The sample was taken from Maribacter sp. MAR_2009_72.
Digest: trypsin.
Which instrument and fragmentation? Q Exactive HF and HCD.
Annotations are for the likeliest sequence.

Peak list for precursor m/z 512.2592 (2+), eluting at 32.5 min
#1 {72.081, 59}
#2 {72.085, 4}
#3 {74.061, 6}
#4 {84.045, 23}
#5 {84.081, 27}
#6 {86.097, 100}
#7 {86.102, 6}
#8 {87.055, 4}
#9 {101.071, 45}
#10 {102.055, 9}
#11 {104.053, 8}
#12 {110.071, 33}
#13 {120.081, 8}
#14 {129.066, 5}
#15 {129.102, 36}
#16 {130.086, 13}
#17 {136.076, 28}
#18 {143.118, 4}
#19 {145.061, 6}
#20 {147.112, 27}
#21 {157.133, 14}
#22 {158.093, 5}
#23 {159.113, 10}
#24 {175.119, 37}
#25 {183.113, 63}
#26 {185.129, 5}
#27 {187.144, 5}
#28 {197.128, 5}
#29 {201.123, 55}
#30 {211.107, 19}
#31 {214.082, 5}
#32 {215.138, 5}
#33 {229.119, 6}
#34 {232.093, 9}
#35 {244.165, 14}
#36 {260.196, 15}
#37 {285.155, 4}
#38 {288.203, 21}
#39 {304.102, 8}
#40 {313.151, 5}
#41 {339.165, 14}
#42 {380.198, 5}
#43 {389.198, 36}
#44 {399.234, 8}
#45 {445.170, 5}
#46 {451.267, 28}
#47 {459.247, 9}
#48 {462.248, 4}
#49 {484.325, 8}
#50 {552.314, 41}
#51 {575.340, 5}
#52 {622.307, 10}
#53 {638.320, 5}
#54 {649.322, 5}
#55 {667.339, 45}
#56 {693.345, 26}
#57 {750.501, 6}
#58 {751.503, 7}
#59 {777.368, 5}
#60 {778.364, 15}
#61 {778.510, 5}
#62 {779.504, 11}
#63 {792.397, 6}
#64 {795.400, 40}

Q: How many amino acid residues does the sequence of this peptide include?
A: 8 residues in total.

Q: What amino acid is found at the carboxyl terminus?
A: R = arginine.

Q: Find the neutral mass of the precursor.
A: Mass (neutral) 1022.504 Da, computed as (m/z − 1.00728) × 2.

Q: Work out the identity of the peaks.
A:
y1 +R: 175.12
y2 +L: 288.20
y3 +Y: 451.27
y4 +T: 552.31
y5 +D: 667.34
y6 +Q: 795.40
b2 +EV: 229.12
y1-NH3: 158.09
y6-H2O^2+: 389.20
b2-H2O: 211.11
b3-H2O: 339.17
a1: 102.06
a2: 201.12
imm. V: 72.08
imm. T: 74.06
imm. E-H2O: 84.05
imm. L/I: 86.10
imm. Q: 101.07
imm. Y: 136.08

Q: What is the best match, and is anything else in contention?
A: EVQDTYLR
Probability correct: 0.99
Lower-ranked matches: none

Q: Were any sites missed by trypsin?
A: None present.

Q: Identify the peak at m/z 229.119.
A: m/z 229.119 is identified as b2, representing the first 2 residues (EV), charge 1+.

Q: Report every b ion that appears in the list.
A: b2.

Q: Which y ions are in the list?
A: y1, y2, y3, y4, y5 and y6.